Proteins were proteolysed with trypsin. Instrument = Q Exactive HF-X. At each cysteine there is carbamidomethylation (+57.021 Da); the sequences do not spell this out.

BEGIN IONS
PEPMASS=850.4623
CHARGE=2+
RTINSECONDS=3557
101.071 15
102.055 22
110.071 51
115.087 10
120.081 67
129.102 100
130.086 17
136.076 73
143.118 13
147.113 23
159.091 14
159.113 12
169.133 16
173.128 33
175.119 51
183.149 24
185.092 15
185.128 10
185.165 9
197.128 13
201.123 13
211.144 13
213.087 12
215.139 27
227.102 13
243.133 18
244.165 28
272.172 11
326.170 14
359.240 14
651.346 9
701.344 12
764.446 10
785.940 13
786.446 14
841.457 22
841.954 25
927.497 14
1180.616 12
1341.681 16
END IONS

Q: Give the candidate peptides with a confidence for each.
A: ELFINRYIYEIAR, confident

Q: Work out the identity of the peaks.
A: y1 (175.119); y3 (359.240); y5 (651.346); y7 (927.497); y12^2 (785.940); b2 (243.133); b10 (1341.681); y9-NH3 (1180.616); a1 (102.055); a2 (215.139); parent-H2O^2 (841.457); parent-NH3^2 (841.954); internal IA (185.128); imm F (120.081); imm Y (136.076); y12^2+i (786.446)